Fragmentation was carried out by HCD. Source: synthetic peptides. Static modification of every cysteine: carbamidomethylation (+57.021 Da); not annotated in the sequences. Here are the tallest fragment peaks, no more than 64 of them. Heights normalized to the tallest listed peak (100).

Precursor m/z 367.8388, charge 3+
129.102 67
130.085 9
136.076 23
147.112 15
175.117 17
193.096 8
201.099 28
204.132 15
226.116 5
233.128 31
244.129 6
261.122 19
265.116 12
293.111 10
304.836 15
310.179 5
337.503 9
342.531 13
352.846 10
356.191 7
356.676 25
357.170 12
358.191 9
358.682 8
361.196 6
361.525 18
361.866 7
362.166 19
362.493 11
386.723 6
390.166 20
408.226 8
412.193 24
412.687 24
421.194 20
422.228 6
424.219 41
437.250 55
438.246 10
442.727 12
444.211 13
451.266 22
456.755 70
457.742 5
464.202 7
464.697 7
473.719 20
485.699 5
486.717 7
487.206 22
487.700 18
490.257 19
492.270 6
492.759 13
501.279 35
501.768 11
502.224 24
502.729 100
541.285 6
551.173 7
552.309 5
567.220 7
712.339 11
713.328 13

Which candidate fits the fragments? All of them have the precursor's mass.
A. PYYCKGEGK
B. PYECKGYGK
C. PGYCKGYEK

Chosen: B (PYECKGYGK).

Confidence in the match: 0.99
Ion assignments:
147.112	y1 +K
204.132	y2 +G
424.219	y4 +GY
552.309	y5 +K
712.339	y6 +C
356.676	y6^2+
421.194	y7^2+ +E
502.729	y8^2+ +Y
261.122	b2 +PY
390.166	b3 +E
129.102	y1-18
130.085	y1-17
412.193	y7-18^2+
412.687	y7-17^2+
233.128	a2
362.166	precursor-17^3+
136.076	Imm-Y